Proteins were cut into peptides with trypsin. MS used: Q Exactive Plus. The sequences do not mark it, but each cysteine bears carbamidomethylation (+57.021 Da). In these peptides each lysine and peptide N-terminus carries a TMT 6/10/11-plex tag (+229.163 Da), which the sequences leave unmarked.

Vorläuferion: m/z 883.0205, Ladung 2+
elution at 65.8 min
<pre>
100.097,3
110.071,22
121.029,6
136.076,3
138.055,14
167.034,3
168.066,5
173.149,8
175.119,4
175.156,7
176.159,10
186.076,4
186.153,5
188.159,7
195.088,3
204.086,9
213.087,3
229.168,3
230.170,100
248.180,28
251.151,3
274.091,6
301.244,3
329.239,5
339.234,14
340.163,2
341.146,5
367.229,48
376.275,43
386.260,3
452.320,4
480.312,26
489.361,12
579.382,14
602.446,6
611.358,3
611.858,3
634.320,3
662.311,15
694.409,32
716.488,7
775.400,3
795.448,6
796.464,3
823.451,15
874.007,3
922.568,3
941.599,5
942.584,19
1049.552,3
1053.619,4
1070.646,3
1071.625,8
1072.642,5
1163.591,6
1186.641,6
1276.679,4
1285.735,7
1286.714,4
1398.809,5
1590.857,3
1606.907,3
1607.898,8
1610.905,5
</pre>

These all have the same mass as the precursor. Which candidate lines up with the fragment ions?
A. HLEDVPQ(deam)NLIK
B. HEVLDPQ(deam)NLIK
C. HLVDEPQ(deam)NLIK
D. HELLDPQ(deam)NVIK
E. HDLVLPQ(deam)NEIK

Best fit: C
The b and y ion matches total 13 for A, 11 for B, 17 for C, 5 for D and 7 for E.

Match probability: 98%
Peak labels:
- immonium H, 110.071
- cleaved tag, 230.170
- a1, 339.234
- internal-PQ(deam)N, 341.146
- b1, 367.229
- y1, 376.275
- a2, 452.320
- b2, 480.312
- y2, 489.361
- b3, 579.382
- y3, 602.446
- b4, 694.409
- y4, 716.488
- b5, 823.451
- parent-H2O^2, 874.007
- y6, 942.584
- b7, 1049.552
- y7-H2O, 1053.619
- y7, 1071.625
- b8, 1163.591
- y8, 1186.641
- b9, 1276.679
- y9, 1285.735
- y10, 1398.809